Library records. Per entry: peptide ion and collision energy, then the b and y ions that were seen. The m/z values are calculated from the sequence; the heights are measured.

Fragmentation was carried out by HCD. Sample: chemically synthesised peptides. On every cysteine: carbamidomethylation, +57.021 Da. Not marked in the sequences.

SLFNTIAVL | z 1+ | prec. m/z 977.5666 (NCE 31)
(563.282 10000) (b5+)
(201.123 4238) (b2+)
(348.192 3728) (b3+)
(747.404 2542) (b7+)
(462.235 2373) (b4+)
(676.366 2203) (b6+)
(231.170 847) (y2+)
(846.472 847) (b8+)

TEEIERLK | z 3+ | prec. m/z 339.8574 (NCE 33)
(545.341 10000) (y4+)
(147.113 6802) (y1+)
(658.425 6001) (y5+)
(416.298 3401) (y3+)
(231.098 3301) (b2+)
(329.716 1200) (y5++)
(260.197 1100) (y2+)
(787.467 1100) (y6+)
(273.174 300) (y4++)

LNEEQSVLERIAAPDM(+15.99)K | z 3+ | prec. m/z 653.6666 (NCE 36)
(294.148 10000) (y2+)
(506.228 7300) (y4+)
(228.134 7100) (b2+)
(673.361 2600) (y12++)
(577.265 2100) (y5+)
(147.113 2000) (y1+)
(357.177 1899) (b3+)
(580.311 1801) (y10++)
(737.390 1600) (y13++)
(1159.614 1600) (y10+)
(801.911 1500) (y14++)
(648.302 1100) (y6+)
(923.454 1000) (y16++)
(409.175 900) (y3+)
(1046.530 900) (y9+)
(629.845 800) (y11++)
(1345.714 800) (y12+)
(523.769 700) (y9++)
(459.247 300) (y8++)
(917.487 300) (y8+)
(486.219 200) (b4+)
(1258.682 200) (y11+)

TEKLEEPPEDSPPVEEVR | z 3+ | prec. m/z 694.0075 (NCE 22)
(413.227 10000) (y7++)
(675.830 5698) (y12++)
(730.362 3899) (b6+)
(825.446 3899) (y7+)
(728.394 3799) (y6+)
(628.288 3101) (b11++)
(676.814 2400) (b12++)
(1255.569 2100) (b11+)
(414.211 1400) (b7++)
(456.743 1200) (y8++)
(584.772 1200) (b10++)
(1027.505 1100) (y9+)
(527.259 900) (b9++)
(827.415 900) (b7+)
(912.479 900) (y8+)
(627.304 700) (y11++)
(601.319 600) (b5+)
(231.098 500) (b2+)
(1053.510 500) (b9+)
(1168.537 500) (b10+)
(462.737 400) (b8++)
(532.273 400) (y4+)
(925.463 400) (y16++)
(274.187 300) (y2+)
(514.256 300) (y9++)
(1156.548 300) (y10+)
(175.119 200) (y1+)
(359.193 200) (b3+)
(364.701 200) (y6++)
(403.230 200) (y3+)
(472.277 200) (b4+)
(631.341 200) (y5+)
(740.352 200) (y13++)
(1253.601 200) (y11+)

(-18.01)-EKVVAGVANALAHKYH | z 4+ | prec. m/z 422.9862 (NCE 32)
(512.770 10000) (y9++)
(566.330 7700) (b6+)
(156.077 7002) (y1+)
(438.271 6699) (b4+)
(339.203 6001) (b3+)
(655.331 5601) (y5+)
(477.251 4700) (y8++)
(420.230 4299) (y7++)
(584.294 3301) (y4+)
(319.140 3201) (y2+)
(447.235 2600) (y3+)
(240.134 2500) (b2+)
(768.415 2500) (y6+)
(328.169 2000) (y5++)
(384.711 2000) (y6++)
(590.815 2000) (y11++)
(665.398 1801) (b7+)
(839.452 1500) (y7+)
(509.308 1400) (b5+)
(292.651 1300) (y4++)
(562.304 800) (y10++)
(953.495 600) (y8+)
(283.668 400) (b6++)
(255.158 300) (b5++)
(1024.532 300) (y9+)

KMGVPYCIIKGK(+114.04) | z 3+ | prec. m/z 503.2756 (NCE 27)
(676.349 10000) (b6+)
(559.356 8198) (y4+)
(416.233 8101) (b4+)
(513.285 7300) (b5+)
(836.379 5698) (b7+)
(672.440 5601) (y5+)
(546.797 4099) (y8++)
(446.272 3601) (y3+)
(832.471 3501) (y6+)
(418.693 3000) (b7++)
(318.177 2200) (y2+)
(949.463 1700) (b8+)
(261.156 1600) (y1+)
(257.146 1500) (b5++)
(416.739 1300) (y6++)
(338.678 700) (b6++)
(1062.547 700) (b9+)
(260.143 600) (b2+)
(1092.587 600) (y8+)
(475.235 500) (b8++)
(498.271 500) (y7++)
(995.534 500) (y7+)
(596.331 400) (y9++)
(1190.642 400) (b10+)
(1191.655 400) (y9+)
(280.182 300) (y4++)

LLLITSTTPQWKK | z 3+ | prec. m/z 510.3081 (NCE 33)
(227.175 10000) (b2+)
(1076.573 4399) (y9+)
(686.398 4299) (y5+)
(538.790 3899) (y9++)
(975.526 2200) (y8+)
(651.874 2000) (y11++)
(595.332 1899) (y10++)
(787.446 1300) (y6+)
(340.259 1200) (b3+)
(888.494 1200) (y7+)
(461.287 1000) (y3+)
(488.267 1000) (y8++)
(343.703 900) (y5++)
(147.113 800) (y1+)
(275.208 600) (y2+)
(708.417 500) (y12++)
(444.751 400) (y7++)
(1189.658 400) (y10+)
(394.227 200) (y6++)
(589.346 200) (y4+)
(453.344 100) (b4+)

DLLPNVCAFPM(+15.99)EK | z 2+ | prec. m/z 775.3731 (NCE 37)
(520.244 10000) (y4+)
(229.118 6699) (b2+)
(898.380 2000) (y7+)
(667.312 1801) (y5+)
(738.349 1300) (y6+)
(661.318 1000) (y11++)
(997.448 900) (y8+)
(276.155 800) (y2+)
(423.191 800) (y3+)
(1208.544 800) (y10+)
(1111.491 700) (y9+)
(147.113 500) (y1+)
(604.776 500) (y10++)
(342.202 300) (b3+)
(449.694 100) (y7++)

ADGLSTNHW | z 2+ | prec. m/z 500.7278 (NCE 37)
(342.156 10000) (y2+)
(644.279 9102) (y5+)
(244.093 8301) (b3+)
(187.071 7998) (b2+)
(456.199 2400) (y3+)
(814.384 2300) (y7+)
(205.097 2100) (y1+)
(557.247 2000) (y4+)
(929.411 700) (y8+)
(757.363 600) (y6+)
(796.358 400) (b8+)

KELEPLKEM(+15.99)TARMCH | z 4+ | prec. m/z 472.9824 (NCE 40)
(156.077 10000) (y1+)
(500.271 1200) (b4+)
(590.257 900) (y9++)
(775.334 700) (y6+)
(371.229 600) (b3+)
(316.107 500) (y2+)
(337.647 500) (y5++)
(388.171 500) (y6++)
(674.286 500) (y5+)
(695.325 500) (y11++)
(258.145 400) (b2+)
(463.886 400) (y11+++)
(597.324 400) (b5+)
(646.799 400) (y10++)
(447.148 300) (y3+)
(526.210 300) (y8++)
(461.688 200) (y7++)
(603.249 200) (y4+)
(922.369 200) (y7+)
(1051.412 200) (y8+)
(393.840 100) (y9+++)

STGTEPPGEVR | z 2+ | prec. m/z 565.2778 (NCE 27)
(654.357 10000) (y6+)
(327.682 2400) (y6++)
(941.469 1801) (y9+)
(783.400 1300) (y7+)
(476.199 1000) (b5+)
(557.304 900) (y5+)
(189.087 800) (b2+)
(347.156 500) (b4+)
(274.187 400) (y2+)
(884.447 400) (y8+)
(175.119 200) (y1+)
(279.156 200) (y5++)
(460.251 200) (y4+)
(521.762 100) (y10++)